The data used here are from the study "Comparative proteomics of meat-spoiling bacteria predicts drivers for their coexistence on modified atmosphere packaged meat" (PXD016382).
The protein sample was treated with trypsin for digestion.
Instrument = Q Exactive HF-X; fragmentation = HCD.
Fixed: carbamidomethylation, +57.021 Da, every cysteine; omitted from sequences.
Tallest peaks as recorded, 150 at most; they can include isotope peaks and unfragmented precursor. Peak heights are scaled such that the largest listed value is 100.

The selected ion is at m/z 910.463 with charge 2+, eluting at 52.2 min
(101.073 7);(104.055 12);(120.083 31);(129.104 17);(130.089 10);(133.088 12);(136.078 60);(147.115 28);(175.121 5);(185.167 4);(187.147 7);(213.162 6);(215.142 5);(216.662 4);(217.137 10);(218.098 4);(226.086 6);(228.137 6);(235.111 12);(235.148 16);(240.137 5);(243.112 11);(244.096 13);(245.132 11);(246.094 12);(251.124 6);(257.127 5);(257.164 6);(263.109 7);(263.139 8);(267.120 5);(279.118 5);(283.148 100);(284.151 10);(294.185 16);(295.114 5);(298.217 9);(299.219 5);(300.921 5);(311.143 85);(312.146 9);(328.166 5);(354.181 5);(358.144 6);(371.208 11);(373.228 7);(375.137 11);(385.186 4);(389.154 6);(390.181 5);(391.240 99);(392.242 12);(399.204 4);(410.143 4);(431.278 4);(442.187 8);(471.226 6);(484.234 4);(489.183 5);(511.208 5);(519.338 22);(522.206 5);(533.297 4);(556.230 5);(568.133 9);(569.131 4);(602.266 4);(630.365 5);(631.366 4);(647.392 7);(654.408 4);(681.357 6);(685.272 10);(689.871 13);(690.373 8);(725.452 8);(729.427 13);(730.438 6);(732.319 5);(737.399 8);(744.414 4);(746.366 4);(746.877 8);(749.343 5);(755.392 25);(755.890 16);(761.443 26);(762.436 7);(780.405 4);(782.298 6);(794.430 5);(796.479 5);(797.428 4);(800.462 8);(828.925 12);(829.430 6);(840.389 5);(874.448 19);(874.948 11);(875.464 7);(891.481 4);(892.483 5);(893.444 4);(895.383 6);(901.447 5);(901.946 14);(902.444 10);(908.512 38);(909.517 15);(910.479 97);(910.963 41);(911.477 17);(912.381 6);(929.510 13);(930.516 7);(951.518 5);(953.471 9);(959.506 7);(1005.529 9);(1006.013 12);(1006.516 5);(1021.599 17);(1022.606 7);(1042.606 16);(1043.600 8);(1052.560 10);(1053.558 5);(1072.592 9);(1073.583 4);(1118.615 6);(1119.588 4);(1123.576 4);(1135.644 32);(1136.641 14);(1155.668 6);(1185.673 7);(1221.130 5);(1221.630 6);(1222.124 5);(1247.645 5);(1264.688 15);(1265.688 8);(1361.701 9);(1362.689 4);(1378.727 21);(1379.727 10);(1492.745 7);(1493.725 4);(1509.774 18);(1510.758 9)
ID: YFMNENLFNQKPFK, 99%
Mods: none; Calculated monoisotopic mass: 1818.8763 Da; Share of listed intensity explained: 62%; Cleavages seen: 13 of 13; Protein: Glucosamine-6-phosphate deaminase (nagB, A0A2R7ZXV2); Location: 77-90; Precursor neutral mass: 1818.911 Da
Identified fragments: 283.148 = a2, 391.240 = y3, 311.143 = b2, 136.078 = imm. Y, 908.512 = y7, 1135.644 = y9, 120.083 = imm. F, 147.115 = y1, 761.443 = y6, 755.392 = y12^2+, 519.338 = y4, 1378.727 = y11, 1509.774 = y12, 1021.599 = y8, 129.104 = y1-18, 755.890 = y12^2+ 13C, 294.185 = y2, 1264.688 = y10, 909.517 = y7 13C, 901.946 = p-17^2+, 1136.641 = y9 13C, 689.871 = y11^2+, 244.096 = internal NE, 828.925 = y13^2+, 246.094 = internal MN, 104.055 = imm. M, 392.242 = y3 13C, 245.132 = internal PF, 243.112 = internal NQ, 371.208 = internal NQK, 375.137 = internal MNE, 1379.727 = y11 13C, 217.137 = internal PF-28, 685.272 = b5, 130.089 = y1-17, 902.444 = p-17^2+ 13C, 284.151 = a2 13C, 312.146 = b2 13C, 1361.701 = y11-17, 746.877 = y12-17^2+, 1265.688 = y10 13C, 690.373 = y11^2+ 13C, 442.187 = b3, 647.392 = y5, 101.073 = imm. Q, 373.228 = y3-18, 1022.606 = y8 13C, 1492.745 = y12-17, 1118.615 = y9-17, 895.383 = b7-17, 471.226 = internal NENL, 228.137 = internal NL, 226.086 = internal NE-18, 829.430 = y13^2+ 13C, 782.298 = b6-17, 257.164 = internal QK, 251.124 = internal FM-28, 681.357 = y11-17^2+, 390.181 = internal FNQ, 1247.645 = y10-17, 489.183 = internal MNEN, 901.447 = p-18^2+, 556.230 = b4, 522.206 = internal FMNE, 630.365 = y5-17, 279.118 = internal FM, 218.098 = internal MN-28, 744.414 = y6-17, 891.481 = y7-17
Another precursor seems to contribute: DFENGTIIEAPVTDAVK, 2+, precursor 909.97. Ions: 533.297 = y5, 729.427 = y7, 800.462 = y8, 929.510 = y9